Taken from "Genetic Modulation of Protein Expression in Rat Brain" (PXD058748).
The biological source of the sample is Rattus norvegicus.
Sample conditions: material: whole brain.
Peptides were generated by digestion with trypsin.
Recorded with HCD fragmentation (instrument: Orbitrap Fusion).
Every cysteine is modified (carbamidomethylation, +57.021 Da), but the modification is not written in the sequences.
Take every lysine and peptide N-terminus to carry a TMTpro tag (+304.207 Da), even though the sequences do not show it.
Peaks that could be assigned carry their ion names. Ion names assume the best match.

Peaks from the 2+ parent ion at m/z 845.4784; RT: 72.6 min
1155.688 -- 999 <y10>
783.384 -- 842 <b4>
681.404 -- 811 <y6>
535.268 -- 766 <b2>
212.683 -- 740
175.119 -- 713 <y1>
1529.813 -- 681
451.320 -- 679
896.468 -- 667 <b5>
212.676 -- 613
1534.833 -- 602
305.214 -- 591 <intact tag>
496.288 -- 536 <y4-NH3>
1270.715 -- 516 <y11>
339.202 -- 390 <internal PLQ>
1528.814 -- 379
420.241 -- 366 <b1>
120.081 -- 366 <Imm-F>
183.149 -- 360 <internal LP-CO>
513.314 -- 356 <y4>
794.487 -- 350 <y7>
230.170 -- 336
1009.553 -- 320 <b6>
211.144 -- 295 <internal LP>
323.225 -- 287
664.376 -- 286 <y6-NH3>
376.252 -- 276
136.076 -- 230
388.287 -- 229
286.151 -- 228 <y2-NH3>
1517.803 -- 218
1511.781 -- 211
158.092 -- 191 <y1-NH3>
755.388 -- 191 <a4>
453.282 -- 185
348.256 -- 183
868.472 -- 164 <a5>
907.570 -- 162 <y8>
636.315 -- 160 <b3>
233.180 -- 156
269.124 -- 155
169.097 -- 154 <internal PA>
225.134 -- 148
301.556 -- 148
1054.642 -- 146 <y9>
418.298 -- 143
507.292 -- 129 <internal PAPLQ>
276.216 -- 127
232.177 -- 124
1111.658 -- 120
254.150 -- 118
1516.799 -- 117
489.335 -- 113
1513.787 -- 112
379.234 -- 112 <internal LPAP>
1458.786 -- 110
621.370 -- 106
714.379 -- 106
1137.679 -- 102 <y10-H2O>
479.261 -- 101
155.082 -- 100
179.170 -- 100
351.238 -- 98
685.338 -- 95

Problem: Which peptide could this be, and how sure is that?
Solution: DDTFLLPAPLQR 99%

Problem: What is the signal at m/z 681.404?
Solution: The signal at m/z 681.404 corresponds to y6, namely the last 6 residues (PAPLQR), charge 1+.

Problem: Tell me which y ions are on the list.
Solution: y1, y4, y6, y7, y8, y9, y10 and y11.